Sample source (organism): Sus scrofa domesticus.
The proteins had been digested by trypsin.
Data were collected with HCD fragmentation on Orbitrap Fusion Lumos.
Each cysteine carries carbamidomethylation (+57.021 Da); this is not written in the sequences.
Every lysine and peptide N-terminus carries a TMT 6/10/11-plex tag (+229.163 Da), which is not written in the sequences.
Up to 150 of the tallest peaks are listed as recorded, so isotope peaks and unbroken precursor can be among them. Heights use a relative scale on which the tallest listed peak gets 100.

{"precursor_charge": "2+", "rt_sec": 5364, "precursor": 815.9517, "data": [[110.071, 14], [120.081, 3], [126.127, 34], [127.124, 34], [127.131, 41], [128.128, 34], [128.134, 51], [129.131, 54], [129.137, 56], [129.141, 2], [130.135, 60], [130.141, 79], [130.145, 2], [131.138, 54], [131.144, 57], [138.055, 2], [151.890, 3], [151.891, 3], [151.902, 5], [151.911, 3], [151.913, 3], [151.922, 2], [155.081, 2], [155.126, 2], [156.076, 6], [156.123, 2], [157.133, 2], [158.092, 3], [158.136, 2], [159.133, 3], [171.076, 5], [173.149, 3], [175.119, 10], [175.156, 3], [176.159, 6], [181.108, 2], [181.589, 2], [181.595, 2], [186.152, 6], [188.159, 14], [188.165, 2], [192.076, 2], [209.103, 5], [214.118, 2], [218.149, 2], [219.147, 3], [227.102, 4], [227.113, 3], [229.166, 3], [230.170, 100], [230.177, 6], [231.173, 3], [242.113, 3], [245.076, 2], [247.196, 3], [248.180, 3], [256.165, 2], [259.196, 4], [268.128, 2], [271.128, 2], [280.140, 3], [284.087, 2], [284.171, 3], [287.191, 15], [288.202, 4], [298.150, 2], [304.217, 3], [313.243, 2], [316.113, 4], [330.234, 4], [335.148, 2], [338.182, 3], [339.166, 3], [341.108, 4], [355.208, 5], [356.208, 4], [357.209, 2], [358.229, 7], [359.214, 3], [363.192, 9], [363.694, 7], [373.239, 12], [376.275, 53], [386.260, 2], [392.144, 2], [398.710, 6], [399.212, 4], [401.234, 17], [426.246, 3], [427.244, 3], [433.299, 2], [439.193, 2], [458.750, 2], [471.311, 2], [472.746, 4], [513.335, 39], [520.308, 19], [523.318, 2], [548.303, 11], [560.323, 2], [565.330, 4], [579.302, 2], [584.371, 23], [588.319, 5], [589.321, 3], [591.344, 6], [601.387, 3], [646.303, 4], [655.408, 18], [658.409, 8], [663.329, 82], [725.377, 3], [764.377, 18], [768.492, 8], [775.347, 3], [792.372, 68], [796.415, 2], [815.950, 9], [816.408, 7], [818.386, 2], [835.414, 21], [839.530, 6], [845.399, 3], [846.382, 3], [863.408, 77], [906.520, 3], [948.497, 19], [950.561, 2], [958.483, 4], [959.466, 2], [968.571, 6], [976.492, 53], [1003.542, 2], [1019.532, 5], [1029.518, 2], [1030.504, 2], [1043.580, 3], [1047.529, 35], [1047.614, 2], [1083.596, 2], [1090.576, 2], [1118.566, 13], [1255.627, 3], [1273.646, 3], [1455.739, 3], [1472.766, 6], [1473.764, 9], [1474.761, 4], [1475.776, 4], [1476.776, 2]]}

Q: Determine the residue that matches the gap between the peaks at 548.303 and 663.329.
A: A residue mass of 115.027, that of aspartate (D), matches the observed gap of 115.026.

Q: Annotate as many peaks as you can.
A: y1 +K (376.28), y2 +H (513.34), y3 +A (584.37), y4 +A (655.41), y5 +L (768.49), y6 +A (839.53), y7 +E (968.57), y8 +D (1083.60), b1 +G (287.19), b2 +N (401.23), b3 +F (548.30), b4 +D (663.33), b5 +E (792.37), b6 +A (863.41), b7 +L (976.49), b8 +A (1047.53), b9 +A (1118.57), b10 +H (1255.63), y7-H2O (950.56), b4-NH3 (646.30), b5-NH3 (775.35), b6-H2O (845.40), b6-NH3 (846.38), b7-H2O (958.48), b7-NH3 (959.47), b8-H2O (1029.52), b8-NH3 (1030.50), a1 (259.20), a2 (373.24), a3 (520.31), a5 (764.38), a6 (835.41), a7 (948.50), a8 (1019.53), a9 (1090.58), prec^2+ (815.95), internal-AH-CO (181.11), internal-AH (209.10), internal-DE (245.08), internal-ALA (256.17), internal-AAH (280.14), internal-DEA (316.11), internal-FDE (392.14), immonium H (110.07), immonium F (120.08), cleaved tag (230.17), reporter (126.13), reporter (127.12), reporter (127.13), reporter (128.13), reporter (128.13), reporter (129.13), reporter (129.14), reporter (129.14), reporter (130.14), reporter (130.14), reporter (130.15), reporter (131.14), reporter (131.14), cleaved tag isotope (231.17)

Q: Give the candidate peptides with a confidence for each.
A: GNFDEALAAHK, probability 0.99

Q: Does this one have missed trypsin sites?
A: No missed cleavages.

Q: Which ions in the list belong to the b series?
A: b1, b2, b3, b4, b5, b6, b7, b8, b9 and b10.

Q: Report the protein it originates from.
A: Protein disulfide-isomerase (P4HB, A0A8D1DZH8), residues 32 to 42 (shared; other genes: 2).

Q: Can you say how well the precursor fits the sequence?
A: theoretical_mz=815.9513; error=+0.5 ppm.